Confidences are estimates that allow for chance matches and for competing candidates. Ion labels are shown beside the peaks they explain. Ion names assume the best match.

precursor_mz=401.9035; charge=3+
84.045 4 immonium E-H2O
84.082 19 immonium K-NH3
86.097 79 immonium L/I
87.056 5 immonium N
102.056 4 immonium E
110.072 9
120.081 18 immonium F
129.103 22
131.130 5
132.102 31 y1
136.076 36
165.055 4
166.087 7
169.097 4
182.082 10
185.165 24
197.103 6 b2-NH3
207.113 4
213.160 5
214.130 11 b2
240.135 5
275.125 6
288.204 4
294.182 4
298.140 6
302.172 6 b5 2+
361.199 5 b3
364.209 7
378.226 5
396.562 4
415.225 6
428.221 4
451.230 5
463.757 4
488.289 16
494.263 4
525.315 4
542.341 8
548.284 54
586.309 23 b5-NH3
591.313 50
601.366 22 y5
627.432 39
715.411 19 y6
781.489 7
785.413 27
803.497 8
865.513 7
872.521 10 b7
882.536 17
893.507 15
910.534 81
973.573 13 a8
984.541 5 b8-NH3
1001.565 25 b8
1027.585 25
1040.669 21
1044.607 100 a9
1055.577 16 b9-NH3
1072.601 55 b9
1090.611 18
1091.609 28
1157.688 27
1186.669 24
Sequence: GRFKNLREAL
Assignment confidence: almost certain, 99%
Alternative assignments: none
PTMs: none
Elemental formula: C53H90N18O14
Precursor error: +0.2 ppm
Intensity explained: 41%
Protein: Ras-specific guanine nucleotide-releasing factor 1 (RASGRF1, Q13972)
Position in protein: 1170-1179
Precursor neutral mass: 1202.689 Da
Residues whose order the peaks leave open: G1-R2, L6-R7

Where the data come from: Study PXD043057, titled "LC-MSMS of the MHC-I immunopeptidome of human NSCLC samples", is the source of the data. Source organism: Homo sapiens. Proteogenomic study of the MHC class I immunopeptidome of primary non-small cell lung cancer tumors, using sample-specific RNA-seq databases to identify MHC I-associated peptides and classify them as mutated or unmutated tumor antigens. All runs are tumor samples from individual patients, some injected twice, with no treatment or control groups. Experimental condition: material: lung tumor tissue; clinical group: non-small cell lung carcinoma; extract: MHC class I immunoprecipitation (W6/32), eluted peptides. Enzyme field: none; sample not digested. The peptides were measured on orbitrap.